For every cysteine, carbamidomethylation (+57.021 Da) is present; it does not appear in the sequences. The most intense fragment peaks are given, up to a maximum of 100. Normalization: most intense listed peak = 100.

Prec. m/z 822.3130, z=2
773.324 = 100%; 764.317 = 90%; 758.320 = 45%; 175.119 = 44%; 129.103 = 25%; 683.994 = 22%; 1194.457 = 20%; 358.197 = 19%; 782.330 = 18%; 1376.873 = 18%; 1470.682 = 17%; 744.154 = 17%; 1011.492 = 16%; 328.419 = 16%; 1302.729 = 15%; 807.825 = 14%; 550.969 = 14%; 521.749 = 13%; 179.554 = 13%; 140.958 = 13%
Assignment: no peptide assigned
Observed mass: 1642.611 Da

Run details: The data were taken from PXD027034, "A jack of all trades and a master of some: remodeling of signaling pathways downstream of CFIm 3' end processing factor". Organism: Homo sapiens. Conditions of this sample: material: cultured cells (cell line). Acquisition was done on Q Exactive HF.